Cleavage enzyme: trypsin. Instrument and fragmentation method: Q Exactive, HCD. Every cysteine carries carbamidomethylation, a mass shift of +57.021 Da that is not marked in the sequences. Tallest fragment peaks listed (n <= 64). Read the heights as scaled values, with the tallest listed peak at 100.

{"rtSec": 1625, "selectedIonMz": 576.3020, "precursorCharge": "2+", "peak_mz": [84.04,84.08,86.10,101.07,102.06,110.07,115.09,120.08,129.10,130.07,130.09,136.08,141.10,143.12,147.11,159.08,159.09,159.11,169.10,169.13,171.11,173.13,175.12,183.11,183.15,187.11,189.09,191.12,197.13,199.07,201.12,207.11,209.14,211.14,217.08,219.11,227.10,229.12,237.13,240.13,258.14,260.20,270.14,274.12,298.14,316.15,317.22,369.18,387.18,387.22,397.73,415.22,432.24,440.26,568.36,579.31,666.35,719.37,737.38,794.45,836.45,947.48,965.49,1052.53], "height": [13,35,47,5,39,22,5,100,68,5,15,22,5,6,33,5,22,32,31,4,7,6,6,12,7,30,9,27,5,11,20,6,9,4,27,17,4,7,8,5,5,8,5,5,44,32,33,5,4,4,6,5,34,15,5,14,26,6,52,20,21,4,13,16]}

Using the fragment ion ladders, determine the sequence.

The precursor ion at m/z 576.3020 carries charge 2+, so its neutral mass is 1150.589 Da.

y ladder, starting at 19.018 for water plus a proton, read from the C-terminus:
y1 147.11: +128.09 = K
y2 260.20: +113.09 = L/I
y3 317.22: +57.02 = G
y4 432.24: +115.02 = a mass that would fit D
y5 579.31: +147.07 = F
y6 666.35: +87.04 = S
y7 737.38: +71.03 = A
y8 836.45: +99.07 = V
y9 965.49: +129.04 = E
y10 1052.53: +87.04 = S
From the last y ion up to MH+: 99.07 = V

The b ions, taken from the N-terminus, build up from a proton (1.007):
b2 187.11: +186.10 = a gap, perhaps S + V
b3 316.15: +129.04 = E
b4 415.22: +99.07 = V

That gives VSEVASF{115.02}GLK; these steps do not settle the rest. Mass does not tell L from I, so L stands for either.

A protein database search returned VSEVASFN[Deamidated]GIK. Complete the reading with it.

Gap 115.02 -> N[Deamidated] (115.027)
Peptide mass: 1150.587 Da (calculated).

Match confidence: 0.99
Peak assignments: 84.04 (imm(E-H2O)), 84.08 (imm(K-NH3)), 86.10 (imm(L/I)), 102.06 (imm(E)), 120.08 (imm(F)), 129.10 (y1-H2O), 130.09 (y1-NH3), 143.12 (int(VA-CO)), 147.11 (y1), 159.08 (int(AS)), 159.11 (a2), 169.10 (b2-H2O), 171.11 (int(VA)), 187.11 (b2), 189.09 (int(SE-CO)), 199.07 (int(SE-H2O)), 201.12 (int(EV-CO)), 217.08 (int(SE)), 229.12 (int(EV)), 240.13 (int(VAS-H2O)), 258.14 (int(VAS)), 260.20 (y2), 298.14 (b3-H2O), 316.15 (b3), 317.22 (y3), 387.18 (int(SEVA)), 387.22 (a4), 415.22 (b4), 432.24 (y4), 579.31 (y5), 666.35 (y6), 719.37 (y7-H2O), 737.38 (y7), 836.45 (y8), 947.48 (y9-H2O), 965.49 (y9), 1052.53 (y10)